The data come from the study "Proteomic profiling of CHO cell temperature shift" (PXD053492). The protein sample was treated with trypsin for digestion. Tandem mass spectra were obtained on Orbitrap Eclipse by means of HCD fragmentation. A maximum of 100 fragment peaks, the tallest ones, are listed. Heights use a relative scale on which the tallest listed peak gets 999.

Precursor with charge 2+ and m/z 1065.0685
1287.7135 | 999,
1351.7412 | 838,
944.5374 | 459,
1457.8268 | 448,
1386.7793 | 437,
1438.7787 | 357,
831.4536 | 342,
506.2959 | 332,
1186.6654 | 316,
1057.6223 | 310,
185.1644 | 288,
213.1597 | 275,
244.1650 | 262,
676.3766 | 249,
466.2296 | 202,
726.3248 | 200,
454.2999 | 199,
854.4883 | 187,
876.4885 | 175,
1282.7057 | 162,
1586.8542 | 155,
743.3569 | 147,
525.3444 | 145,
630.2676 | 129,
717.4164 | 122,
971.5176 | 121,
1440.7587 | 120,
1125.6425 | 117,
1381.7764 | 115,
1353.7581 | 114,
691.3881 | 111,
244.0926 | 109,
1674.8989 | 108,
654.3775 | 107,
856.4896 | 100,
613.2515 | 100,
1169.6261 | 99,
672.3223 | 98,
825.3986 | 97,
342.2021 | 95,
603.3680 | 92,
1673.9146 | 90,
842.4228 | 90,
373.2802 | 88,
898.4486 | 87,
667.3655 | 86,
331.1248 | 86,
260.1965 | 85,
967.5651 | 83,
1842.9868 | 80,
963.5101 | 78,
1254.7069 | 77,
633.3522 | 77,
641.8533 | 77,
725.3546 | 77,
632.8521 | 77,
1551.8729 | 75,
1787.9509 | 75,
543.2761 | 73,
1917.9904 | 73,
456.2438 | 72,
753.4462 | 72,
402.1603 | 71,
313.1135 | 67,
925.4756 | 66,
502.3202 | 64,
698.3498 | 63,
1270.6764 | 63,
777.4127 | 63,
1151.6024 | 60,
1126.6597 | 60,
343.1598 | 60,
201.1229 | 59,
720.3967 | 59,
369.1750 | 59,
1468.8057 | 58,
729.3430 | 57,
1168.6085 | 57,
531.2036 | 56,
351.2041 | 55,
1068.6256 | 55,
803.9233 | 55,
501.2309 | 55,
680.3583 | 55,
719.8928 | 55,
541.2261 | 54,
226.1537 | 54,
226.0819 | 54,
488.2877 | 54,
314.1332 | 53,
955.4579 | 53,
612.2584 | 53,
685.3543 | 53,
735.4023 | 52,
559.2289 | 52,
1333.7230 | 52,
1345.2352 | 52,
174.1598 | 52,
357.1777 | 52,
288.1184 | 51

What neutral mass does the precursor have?
In daltons, 2128.122, from (m/z − 1.00728) × 2.

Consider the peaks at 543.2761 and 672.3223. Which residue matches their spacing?
A gap of 129.0462 fits glutamate (E), residue mass 129.0426.

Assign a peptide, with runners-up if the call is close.
* IVENSEAVTEILNNTELLK [0.99]

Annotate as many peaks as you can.
185.16 is a2, 201.12 is int. VT, 213.16 is b2, 226.08 is int. EN-H2O, 244.09 is int. EN, 260.20 is y2, 288.12 is int. SEA, 313.11 is int. ENS-H2O, 331.12 is int. ENS, 342.20 is b3, 343.16 is int. VEN, 373.28 is y3, 402.16 is int. NSEA, 456.24 is b4, 502.32 is y4, 543.28 is b5, 603.37 is y5, 672.32 is b6, 717.42 is y6, 726.32 is b7-NH3, 743.36 is b7, 825.40 is b8-NH3, 831.45 is y7, 842.42 is b8, 944.54 is y8, 1057.62 is y9, 1169.63 is y10-NH3, 1186.67 is y10, 1270.68 is y11-NH3, 1287.71 is y11, 1386.78 is y12, 1457.83 is y13, 1586.85 is y14, 1787.95 is y16
Apparently also in the isolation window: KYTLPPGVDPTLVSSSLSPEGTLTVEAPLPK (3+), giving 244.17 is y2, 454.30 is y4, 506.30 is b4, 654.38 is y6, 753.45 is y7, 856.49 is b8, 971.52 is b9, 1068.63 is y10, 1125.64 is y11, 1282.71 is b12, 1351.74 is y13, 1381.78 is b13, 1438.78 is y14, 1468.81 is b14, 1842.99 is b18